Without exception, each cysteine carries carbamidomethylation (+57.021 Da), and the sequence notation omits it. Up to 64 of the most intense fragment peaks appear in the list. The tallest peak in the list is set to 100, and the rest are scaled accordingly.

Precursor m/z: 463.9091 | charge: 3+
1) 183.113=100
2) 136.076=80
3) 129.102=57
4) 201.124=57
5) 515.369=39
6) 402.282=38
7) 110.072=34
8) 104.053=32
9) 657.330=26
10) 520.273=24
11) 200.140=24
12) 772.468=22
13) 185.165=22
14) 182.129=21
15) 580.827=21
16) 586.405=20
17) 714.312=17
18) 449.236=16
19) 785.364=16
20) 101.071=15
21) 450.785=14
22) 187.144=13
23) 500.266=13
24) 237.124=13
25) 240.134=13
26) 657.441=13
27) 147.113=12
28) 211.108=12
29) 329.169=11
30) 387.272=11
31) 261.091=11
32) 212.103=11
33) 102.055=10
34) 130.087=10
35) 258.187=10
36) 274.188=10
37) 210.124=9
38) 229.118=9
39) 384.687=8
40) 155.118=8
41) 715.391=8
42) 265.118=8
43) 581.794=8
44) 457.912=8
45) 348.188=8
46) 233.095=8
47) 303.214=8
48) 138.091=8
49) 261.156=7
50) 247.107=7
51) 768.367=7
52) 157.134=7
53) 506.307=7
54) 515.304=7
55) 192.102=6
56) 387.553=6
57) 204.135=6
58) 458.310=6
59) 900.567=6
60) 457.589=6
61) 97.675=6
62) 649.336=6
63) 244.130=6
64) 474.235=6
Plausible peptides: {"QVYTLQHATSGGK": "firm, 99%"}
Modifications: none
Formula: C60H96N18O20
Intensity explained: 38%
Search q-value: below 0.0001
From protein: Uncharacterized protein (LtaPh_3008400, A0A640KT07)
Location: 105-117
Organism: Leishmania tarentolae
Order not fixed by the main ion series: Q1-V2, T4-Q6
Explained peaks:
m/z 101.071: a1
m/z 110.072: immonium H
m/z 129.102: y1-H2O
m/z 130.087: y1-NH3
m/z 136.076: immonium Y
m/z 147.113: y1
m/z 200.140: a2
m/z 204.135: y2
m/z 210.124: b2-H2O
m/z 211.108: b2-NH3
m/z 244.130: y3-NH3
m/z 261.156: y3
m/z 329.169: y7^2+
m/z 348.188: y4
m/z 384.687: y8-NH3^2+
m/z 449.236: y5
m/z 474.235: b4-H2O
m/z 500.266: y10^2+
m/z 520.273: y6
m/z 581.794: y11^2+
m/z 657.330: y7
m/z 768.367: y8-NH3
Further peaks fit a co-eluting peptide: EVMEKDAALVRK (3+, m/z 463.59): b2 229.118, y2 303.214, y3 402.282, y4 515.369, y5 586.405, y6 657.441, y7 772.468, y8 900.567

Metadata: Organisms in this study: Leishmania tarentolae and Trypanosoma cruzi cruzi. For digestion, trypsin was used. Which instrument and fragmentation? Q Exactive and HCD.